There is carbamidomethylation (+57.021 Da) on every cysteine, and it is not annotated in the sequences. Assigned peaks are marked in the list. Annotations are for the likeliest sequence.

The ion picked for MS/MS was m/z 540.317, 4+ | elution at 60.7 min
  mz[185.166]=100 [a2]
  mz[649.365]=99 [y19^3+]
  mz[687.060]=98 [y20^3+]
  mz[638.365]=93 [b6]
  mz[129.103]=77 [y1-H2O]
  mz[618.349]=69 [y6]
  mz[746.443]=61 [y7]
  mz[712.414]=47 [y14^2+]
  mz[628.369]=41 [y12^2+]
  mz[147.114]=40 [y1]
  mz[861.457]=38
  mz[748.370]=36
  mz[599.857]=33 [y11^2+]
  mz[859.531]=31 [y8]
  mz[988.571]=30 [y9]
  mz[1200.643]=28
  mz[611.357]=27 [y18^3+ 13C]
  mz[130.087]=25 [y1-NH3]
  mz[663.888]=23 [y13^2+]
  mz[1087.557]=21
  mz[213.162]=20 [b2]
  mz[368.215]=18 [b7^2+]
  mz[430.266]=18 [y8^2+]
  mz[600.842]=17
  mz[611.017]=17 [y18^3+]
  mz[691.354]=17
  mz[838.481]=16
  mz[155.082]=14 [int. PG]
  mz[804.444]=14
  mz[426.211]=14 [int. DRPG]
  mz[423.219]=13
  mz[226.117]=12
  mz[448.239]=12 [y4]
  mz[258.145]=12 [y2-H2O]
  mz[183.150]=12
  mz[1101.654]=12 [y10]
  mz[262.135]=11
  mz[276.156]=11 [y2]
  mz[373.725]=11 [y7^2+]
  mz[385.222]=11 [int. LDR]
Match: VLDRPGPPAGPLEIKGLTAEK - 99%
Mods: none; Calculated monoisotopic mass: 2157.2158 Da; Matched intensity: 82%; Backbone bonds with an ion: 16 of 20; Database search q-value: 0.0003; Protein: Titin (TTN, A0ABM5EUM0); Residues: 27952-27972; Taxon: Pogona vitticeps; Order not shown by the fragments: R4-G6, G16-L17, T18-A19

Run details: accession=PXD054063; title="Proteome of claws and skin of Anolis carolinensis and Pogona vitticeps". Organisms in this study: Anolis carolinensis and Pogona vitticeps. Digestion was done with trypsin. The instrument in this experiment was Orbitrap Exploris 480; ions were fragmented by HCD.